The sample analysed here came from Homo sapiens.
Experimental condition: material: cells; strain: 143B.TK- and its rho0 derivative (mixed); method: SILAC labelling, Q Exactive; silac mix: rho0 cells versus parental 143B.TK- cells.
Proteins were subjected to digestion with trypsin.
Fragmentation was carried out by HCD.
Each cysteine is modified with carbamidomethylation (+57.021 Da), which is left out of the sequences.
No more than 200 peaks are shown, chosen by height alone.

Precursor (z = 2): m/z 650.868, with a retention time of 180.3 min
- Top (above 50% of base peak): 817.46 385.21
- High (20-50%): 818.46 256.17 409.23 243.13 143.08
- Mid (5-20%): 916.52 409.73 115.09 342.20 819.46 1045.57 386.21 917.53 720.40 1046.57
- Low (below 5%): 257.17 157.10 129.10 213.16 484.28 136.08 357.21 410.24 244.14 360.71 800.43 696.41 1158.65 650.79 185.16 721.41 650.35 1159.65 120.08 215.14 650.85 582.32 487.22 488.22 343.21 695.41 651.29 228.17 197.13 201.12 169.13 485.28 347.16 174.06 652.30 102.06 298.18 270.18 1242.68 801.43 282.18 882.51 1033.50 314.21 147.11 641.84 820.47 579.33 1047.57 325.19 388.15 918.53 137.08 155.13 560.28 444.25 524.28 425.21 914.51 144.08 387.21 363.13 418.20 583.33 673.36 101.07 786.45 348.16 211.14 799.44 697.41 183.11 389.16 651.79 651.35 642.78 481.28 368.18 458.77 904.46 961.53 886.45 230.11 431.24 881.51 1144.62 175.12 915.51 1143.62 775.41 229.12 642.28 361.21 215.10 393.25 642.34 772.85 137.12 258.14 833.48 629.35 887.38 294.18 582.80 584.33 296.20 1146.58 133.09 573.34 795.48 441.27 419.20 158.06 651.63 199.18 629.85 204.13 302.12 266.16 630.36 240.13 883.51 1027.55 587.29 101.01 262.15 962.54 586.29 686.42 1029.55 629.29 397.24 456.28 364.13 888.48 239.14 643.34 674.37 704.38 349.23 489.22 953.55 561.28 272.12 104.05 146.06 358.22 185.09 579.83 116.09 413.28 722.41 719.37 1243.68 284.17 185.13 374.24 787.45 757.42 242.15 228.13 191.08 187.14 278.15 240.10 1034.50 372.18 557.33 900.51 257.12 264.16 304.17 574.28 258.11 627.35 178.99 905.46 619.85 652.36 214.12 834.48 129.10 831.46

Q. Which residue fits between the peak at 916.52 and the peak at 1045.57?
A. With a residue mass of 129.04, glutamate (E) matches the gap of 129.05.

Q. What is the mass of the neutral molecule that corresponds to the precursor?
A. Using (m/z − 1.00728) × 2, the mass is 1299.721 Da.

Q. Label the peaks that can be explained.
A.
175.12	y1 +R
262.15	y2 +S
425.21	y3 +Y
524.28	y4 +V
720.40	y6 +PV
360.71	y6^2+
817.46	y7 +P
409.23	y7^2+
916.52	y8 +V
458.77	y8^2+
1045.57	y9 +E
1158.65	y10 +L
143.08	b1 +[Carbamyl]-V
256.17	b2 +L
385.21	b3 +E
484.28	b4 +V
799.44	y7-18
800.43	y7-17
1027.55	y9-18
115.09	a1
228.17	a2
357.21	a3
456.28	a4
169.13	internal VP-28
197.13	internal VP
201.12	internal EV-28
215.14	internal LE-28
229.12	internal EV
243.13	internal LE
294.18	internal VPP
296.20	internal PVV
342.20	internal LEV
393.25	internal VPPV
643.34	internal PPVVYS
102.06	imm E
136.08	imm Y
116.09	a1 13C
137.08	imm Y 13C
144.08	b1 13C
244.14	internal LE 13C
257.17	b2 13C
343.21	internal LEV 13C
358.22	a3 13C
361.21	y6^2+ 13C
386.21	b3 13C
387.21	b3 13C2
409.73	y7^2+ 13C
410.24	y7^2+ 13C2
485.28	b4 13C
721.41	y6 13C
722.41	y6 13C2
801.43	y7-17 13C
818.46	y7 13C
819.46	y7 13C2
820.47	y7 13C3
917.53	y8 13C
918.53	y8 13C2
1046.57	y9 13C
1047.57	y9 13C2
1159.65	y10 13C

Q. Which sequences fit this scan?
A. {"[Carbamyl]-VLEVPPVVYSR": "99%"}

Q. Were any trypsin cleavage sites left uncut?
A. The peptide contains none.

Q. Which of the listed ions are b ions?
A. b1, b2, b3 and b4.

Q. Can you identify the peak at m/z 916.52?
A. At m/z 916.52: y8, corresponding to the last 8 residues (VPPVVYSR), charge 1+.